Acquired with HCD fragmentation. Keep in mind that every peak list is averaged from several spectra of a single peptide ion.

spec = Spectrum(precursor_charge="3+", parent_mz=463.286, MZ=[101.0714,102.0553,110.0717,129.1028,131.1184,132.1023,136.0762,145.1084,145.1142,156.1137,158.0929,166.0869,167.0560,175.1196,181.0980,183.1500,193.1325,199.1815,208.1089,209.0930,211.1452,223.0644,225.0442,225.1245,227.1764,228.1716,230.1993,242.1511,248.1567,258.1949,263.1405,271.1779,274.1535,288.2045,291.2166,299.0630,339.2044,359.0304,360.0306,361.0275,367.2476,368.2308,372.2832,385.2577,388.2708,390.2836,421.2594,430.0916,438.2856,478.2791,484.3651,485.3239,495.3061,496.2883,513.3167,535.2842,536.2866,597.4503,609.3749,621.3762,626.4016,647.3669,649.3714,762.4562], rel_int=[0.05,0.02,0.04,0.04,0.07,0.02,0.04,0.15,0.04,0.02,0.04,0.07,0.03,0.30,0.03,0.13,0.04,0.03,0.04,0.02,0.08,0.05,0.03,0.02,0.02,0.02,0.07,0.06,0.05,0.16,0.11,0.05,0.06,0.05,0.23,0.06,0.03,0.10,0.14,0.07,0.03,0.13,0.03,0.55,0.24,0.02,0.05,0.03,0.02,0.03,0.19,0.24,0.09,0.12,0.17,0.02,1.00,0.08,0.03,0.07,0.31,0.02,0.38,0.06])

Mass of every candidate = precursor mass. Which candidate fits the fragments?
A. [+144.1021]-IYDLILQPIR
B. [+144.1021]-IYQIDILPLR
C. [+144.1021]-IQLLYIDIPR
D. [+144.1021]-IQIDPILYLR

Answer: A ([+144.1021]-IYDLILQPIR).

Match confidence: 0.99
Peak annotations: {"y1": 175.1196, "y2": 288.2045, "y3": 385.2577, "y3(2+)": 193.1325, "y4": 513.3167, "y5": 626.4016, "b1": 258.1949, "b2": 421.2594, "b3": 536.2866, "b4": 649.3714, "b5": 762.4562, "y1-NH3": 158.0929, "y2-NH3": 271.1779, "y3-H2O": 367.2476, "y3-NH3": 368.2308, "y4-H2O": 495.3061, "y4-NH3": 496.2883, "y5-NH3": 609.3749, "a1": 230.1993, "a4": 621.3762, "int. PI-CO": 183.1500, "int. LI-CO": 199.1815, "int. PI": 211.1452, "int. LI": 227.1764, "int. LQ": 242.1511, "int. LQP": 339.2044, "Q immonium": 101.0714, "Y immonium": 136.0762, "tag ion": 145.1084}